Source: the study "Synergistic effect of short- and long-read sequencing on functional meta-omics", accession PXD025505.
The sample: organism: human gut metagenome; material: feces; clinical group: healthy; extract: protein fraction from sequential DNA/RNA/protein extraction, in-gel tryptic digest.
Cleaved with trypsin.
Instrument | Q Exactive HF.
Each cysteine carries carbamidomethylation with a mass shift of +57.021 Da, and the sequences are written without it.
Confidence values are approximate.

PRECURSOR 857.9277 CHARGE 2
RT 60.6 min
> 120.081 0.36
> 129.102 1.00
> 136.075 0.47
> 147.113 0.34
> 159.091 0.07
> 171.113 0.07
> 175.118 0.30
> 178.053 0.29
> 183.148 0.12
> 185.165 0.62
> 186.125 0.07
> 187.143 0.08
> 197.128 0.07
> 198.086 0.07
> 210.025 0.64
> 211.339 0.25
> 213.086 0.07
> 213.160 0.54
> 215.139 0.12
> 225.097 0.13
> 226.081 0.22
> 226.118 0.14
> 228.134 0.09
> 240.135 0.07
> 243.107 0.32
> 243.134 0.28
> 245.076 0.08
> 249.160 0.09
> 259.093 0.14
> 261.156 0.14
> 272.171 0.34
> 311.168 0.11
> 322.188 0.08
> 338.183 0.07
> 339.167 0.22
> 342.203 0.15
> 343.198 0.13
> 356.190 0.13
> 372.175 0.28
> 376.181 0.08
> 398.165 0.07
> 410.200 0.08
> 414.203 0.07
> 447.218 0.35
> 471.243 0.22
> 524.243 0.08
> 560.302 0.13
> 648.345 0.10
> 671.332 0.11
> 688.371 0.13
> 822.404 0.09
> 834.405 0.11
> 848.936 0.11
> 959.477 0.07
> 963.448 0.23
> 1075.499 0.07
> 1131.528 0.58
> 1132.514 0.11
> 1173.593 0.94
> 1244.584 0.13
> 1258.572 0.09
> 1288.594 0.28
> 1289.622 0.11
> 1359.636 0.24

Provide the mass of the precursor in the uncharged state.
1713.841 Da, from (m/z − 1.00728) × 2.

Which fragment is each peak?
{"y(1)": 147.113, "y(2)": 261.156, "y(3)": 376.181, "y(4)": 447.218, "y(5)": 560.302, "y(6)": 688.371, "y(9)": 959.477, "y(11)": 1131.528, "b(2)": 213.160, "b(3)": 342.203, "b(4)": 471.243, "y(1)-H2O": 129.102, "y(6)-NH3": 671.332, "a(2)": 185.165, "LEE internal": 372.175}

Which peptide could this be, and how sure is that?
VLEELGDDGVQLADNK - very strong

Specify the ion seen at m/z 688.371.
What appears at m/z 688.371 is y(6), namely the last 6 residues (QLADNK), charge 1+.

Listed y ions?
y1, y2, y3, y4, y5, y6, y9 and y11.

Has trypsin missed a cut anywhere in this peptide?
Zero.

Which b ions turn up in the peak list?
b2, b3 and b4.